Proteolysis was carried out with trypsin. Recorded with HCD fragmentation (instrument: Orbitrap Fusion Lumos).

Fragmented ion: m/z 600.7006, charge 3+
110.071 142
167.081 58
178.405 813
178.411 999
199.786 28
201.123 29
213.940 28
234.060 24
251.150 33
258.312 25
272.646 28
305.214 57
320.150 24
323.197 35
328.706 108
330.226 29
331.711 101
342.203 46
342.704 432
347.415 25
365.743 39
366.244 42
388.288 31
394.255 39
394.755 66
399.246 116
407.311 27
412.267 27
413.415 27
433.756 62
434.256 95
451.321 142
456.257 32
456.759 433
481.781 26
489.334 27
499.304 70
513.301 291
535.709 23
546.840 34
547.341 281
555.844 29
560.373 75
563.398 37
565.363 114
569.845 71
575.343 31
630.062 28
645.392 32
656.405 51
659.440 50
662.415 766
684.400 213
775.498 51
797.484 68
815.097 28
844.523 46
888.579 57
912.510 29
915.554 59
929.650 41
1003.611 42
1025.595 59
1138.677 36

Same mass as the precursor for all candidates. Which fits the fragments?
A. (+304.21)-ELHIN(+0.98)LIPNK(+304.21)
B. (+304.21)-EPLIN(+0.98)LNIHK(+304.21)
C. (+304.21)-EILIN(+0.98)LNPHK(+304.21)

Select A ((+304.21)-ELHIN(+0.98)LIPNK(+304.21)).

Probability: 0.99
Ions assigned:
451.32	y1
565.36	y2
662.42	y3
331.71	y3++
775.50	y4
888.58	y5
1003.61	y6
434.26	b1
547.34	b2
684.40	b3
342.70	b3++
797.48	b4
399.25	b4++
912.51	b5
456.76	b5++
1025.60	b6
513.30	b6++
1138.68	b7
569.85	b7++
645.39	y3-NH3
323.20	y3-NH3++
656.41	a3
251.15	internal-LH
342.20	internal-IN(+0.98)L
110.07	immonium H
305.21	intact tag